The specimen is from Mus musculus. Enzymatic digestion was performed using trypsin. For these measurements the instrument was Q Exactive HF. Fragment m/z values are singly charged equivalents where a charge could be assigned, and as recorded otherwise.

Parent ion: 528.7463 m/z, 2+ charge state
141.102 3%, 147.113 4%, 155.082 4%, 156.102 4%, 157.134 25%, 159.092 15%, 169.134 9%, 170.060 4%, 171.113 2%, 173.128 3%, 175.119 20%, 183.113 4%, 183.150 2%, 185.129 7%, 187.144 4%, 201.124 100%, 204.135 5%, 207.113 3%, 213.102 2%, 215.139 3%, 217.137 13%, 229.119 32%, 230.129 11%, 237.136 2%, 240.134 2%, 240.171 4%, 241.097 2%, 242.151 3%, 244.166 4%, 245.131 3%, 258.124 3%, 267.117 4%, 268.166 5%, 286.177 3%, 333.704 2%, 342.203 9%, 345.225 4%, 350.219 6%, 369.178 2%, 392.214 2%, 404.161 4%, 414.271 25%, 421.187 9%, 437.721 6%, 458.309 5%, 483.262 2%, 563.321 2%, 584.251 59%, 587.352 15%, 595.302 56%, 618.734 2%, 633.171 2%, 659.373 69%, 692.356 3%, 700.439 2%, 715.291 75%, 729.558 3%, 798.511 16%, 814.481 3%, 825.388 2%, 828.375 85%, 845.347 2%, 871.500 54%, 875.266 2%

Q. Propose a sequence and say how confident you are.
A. {"DILMYMDR": "near certain, 99%"}

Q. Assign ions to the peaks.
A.
- 175.12: y1
- 201.12: a2
- 217.14: internal LM-CO
- 229.12: b2
- 245.13: internal LM
- 342.20: b3
- 404.16: y3-NH3
- 421.19: y3
- 584.25: y4
- 715.29: y5
- 828.38: y6

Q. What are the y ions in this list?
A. y1, y3, y4, y5 and y6.

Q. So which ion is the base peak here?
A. m/z 201.124 corresponds to a2, i.e. the first 2 residues (DI), charge 1+, minus CO.